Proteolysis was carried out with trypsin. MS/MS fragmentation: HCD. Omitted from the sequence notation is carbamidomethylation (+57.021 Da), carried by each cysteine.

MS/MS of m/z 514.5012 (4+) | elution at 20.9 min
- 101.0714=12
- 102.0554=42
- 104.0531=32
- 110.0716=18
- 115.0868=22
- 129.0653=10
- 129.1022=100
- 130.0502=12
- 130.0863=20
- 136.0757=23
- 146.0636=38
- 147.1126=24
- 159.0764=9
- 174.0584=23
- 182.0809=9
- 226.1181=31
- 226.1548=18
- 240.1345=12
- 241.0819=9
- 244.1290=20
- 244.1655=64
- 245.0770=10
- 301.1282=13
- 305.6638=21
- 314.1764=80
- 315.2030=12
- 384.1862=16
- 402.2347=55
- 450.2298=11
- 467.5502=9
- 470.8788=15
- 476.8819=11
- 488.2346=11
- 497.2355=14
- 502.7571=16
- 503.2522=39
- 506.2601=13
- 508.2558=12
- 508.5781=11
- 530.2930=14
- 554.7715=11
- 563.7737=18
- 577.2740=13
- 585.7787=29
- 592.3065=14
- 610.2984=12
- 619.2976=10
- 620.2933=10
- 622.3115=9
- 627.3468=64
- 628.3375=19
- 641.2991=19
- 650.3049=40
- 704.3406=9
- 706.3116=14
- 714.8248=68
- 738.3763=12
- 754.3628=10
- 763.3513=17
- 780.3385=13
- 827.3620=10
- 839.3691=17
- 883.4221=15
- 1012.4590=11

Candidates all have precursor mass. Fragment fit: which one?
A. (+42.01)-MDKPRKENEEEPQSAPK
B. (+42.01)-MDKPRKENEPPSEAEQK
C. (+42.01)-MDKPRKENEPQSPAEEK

Option A. The number of matched b and y ions is 13 for A, 3 for B and 3 for C.

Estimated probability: 99%
Assignments:
y1-H2O	129.1022
y6++	314.1764
b11++	714.8248
y6	627.3468
y2	244.1655
y4	402.2347
E immonium	102.0554
b10++	650.3049
a1	146.0636
M immonium	104.0531
PQ internal	226.1181
b9++	585.7787
y1	147.1126
b1	174.0584
y6-NH3++	305.6638
y1-NH3	130.0863
DK internal	244.1290
b10-H2O++	641.2991
y2-H2O	226.1548
b12++	763.3513
PQSA internal	384.1862
y5	530.2930
b11-NH3++	706.3116
b9-NH3++	577.2740
y7-H2O	738.3763
Q immonium	101.0714
y3	315.2030
b11+++	476.8819
SA internal	159.0764